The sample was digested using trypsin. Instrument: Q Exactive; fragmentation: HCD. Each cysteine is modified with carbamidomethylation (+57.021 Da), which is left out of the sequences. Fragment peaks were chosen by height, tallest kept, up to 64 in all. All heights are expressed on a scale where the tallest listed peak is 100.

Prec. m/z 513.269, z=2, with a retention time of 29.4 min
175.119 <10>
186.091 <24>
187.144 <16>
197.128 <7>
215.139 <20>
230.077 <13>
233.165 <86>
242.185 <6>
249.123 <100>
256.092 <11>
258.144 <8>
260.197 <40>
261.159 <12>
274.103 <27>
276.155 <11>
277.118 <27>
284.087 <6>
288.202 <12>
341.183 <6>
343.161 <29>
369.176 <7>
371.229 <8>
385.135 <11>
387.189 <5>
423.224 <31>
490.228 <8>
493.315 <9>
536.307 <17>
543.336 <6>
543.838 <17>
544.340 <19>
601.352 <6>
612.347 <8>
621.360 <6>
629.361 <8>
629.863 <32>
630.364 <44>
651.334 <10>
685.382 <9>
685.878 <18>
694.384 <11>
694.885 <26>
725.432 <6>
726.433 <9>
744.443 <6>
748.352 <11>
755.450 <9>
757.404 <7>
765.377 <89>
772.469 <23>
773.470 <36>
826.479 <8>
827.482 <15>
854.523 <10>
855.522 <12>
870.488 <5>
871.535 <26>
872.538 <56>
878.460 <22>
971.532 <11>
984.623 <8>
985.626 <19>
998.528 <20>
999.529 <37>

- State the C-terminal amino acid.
  Lysine [K].

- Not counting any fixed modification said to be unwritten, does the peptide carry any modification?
  No, nothing to report.

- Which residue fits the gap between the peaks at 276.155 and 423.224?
  The step is 147.069; phenylalanine (F) has residue mass 147.068 and matches it.

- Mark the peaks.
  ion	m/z
y(2)+ +EK	276.16
y(3)+ +F	423.22
y(4)+ +I	536.31
y(5)+ +D	651.33
y(6)+ +N	765.38
y(7)+ +I	878.46
b(2)+ +FI	261.16
b(4)+ +ND	490.23
y(2)-H2O+	258.14
y(6)-NH3+	748.35
a(2)+	233.17
internal-IND	343.16

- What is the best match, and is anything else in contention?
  {"FINDIFEK": 0.99}

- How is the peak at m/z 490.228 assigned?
  m/z 490.228, ion b(4)+, the first 4 residues (FIND), charge 1+.

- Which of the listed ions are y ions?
  y2, y3, y4, y5, y6 and y7.